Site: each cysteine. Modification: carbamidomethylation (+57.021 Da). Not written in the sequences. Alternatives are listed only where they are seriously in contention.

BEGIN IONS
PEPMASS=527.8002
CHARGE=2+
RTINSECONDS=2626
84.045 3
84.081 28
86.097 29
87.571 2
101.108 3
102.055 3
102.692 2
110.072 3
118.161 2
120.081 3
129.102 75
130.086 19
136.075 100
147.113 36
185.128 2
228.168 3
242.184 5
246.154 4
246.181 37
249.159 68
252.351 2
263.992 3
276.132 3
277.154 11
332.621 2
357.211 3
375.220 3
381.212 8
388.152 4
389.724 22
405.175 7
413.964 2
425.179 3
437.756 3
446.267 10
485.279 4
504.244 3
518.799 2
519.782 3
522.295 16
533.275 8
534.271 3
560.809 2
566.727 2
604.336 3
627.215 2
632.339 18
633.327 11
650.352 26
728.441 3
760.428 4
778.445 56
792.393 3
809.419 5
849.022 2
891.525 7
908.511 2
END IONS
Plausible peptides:
#1 YLKQFEVK [99%]
Modifications: none | Precursor mass error: -0.0 ppm | Matched intensity: 91% | Backbone bonds with an ion: 7 of 7 | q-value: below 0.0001 | Protein: Glycerol-3-phosphate dehydrogenase (BATR1942_02250, A0ABM5LUL1) | Taxon: Bacillus atrophaeus
Peak identities:
- 147.113: y(1)
- 246.181: y(2)
- 375.220: y(3)
- 522.295: y(4)
- 650.352: y(5)
- 778.445: y(6)
- 389.724: y(6)²⁺
- 891.525: y(7)
- 446.267: y(7)²⁺
- 277.154: b(2)
- 809.419: b(6)
- 129.102: y(1)-H2O
- 130.086: y(1)-NH3
- 228.168: y(2)-H2O
- 357.211: y(3)-H2O
- 632.339: y(5)-H2O
- 633.327: y(5)-NH3
- 760.428: y(6)-H2O
- 381.212: y(6)-NH3²⁺
- 437.756: y(7)-NH3²⁺
- 792.393: b(6)-NH3
- 249.159: a(2)
- 518.799: prec-H2O²⁺
- 242.184: internal LK
- 276.132: internal QF
- 405.175: internal QFE
- 504.244: internal QFEV
- 84.045: immonium E-H2O
- 84.081: immonium K-NH3
- 86.097: immonium L/I
- 101.108: immonium K
- 102.055: immonium E
- 120.081: immonium F
- 136.075: immonium Y

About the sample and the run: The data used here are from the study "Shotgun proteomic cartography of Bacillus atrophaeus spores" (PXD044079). The sample comes from Bacillus atrophaeus ATCC 9372. Conditions of this sample: strain: ATCC 9372; material: spores; extract: SDS-PAGE single band, trypsin digest. Enzyme: trypsin. For these measurements the instrument was Q Exactive HF.